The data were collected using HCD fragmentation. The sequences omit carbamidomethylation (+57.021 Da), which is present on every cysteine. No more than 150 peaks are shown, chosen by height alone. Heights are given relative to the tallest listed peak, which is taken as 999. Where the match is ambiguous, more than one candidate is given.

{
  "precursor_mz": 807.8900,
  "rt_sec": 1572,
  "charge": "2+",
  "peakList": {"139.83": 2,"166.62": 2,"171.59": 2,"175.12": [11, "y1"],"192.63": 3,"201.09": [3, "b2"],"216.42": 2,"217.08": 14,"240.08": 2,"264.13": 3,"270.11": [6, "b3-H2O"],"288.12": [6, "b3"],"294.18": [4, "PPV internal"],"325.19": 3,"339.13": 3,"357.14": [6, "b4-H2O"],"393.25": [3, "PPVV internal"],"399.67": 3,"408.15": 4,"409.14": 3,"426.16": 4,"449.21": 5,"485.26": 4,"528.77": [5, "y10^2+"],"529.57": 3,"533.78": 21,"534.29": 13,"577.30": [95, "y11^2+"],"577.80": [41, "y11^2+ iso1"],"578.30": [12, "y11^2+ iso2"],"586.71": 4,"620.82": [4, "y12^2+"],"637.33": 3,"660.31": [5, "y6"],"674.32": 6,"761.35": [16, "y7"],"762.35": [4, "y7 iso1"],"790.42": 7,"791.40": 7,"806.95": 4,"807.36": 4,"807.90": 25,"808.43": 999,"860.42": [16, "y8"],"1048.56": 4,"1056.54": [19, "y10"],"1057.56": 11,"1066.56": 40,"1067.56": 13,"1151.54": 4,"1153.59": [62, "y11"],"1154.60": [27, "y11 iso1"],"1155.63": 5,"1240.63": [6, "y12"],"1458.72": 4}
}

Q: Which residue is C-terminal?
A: R, arginine.

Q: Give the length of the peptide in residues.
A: 16 residues.

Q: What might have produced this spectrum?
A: EASSSPPVVTSSSHSR
Confidence: confident, 99%